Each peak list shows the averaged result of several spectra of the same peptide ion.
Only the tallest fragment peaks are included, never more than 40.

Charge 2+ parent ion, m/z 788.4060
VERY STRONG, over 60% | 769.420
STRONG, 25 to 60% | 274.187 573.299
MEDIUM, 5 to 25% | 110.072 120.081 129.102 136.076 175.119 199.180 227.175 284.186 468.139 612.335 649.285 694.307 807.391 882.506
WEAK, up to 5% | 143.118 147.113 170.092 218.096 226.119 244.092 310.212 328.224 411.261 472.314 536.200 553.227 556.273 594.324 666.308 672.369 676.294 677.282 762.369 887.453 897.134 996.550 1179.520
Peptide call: LLTTC[Trioxidation]NIPVPSDVR
How sure: confident, 99%
Molecular formula: C66H114N18O24S | Calculated monoisotopic mass: 1574.7974 Da | Explained intensity: 72% | Bonds covered: 9 of 13 | Protein match: Phosphoglycerate kinase (pgk, P0A799) | Organism: Escherichia coli | Residues whose order the peaks leave open: T4-C5, P10-D12
Assigned peaks: 769.420 y7 | 573.299 y5 | 274.187 y2 | 694.307 b6 | 175.119 y1 | 882.506 y8 | 468.139 int TTC[Trioxidation]N | 199.180 a2 | 807.391 b7 | 227.175 b2 | 411.261 b4-H2O | 677.282 b6-NH3 | 676.294 b6-H2O | 556.273 y5-NH3 | 996.550 y9 | 328.224 b3 | 666.308 a6 | 672.369 y6 | 310.212 b3-H2O

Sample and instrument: Organism: Escherichia coli. Fragmentation was carried out by HCD.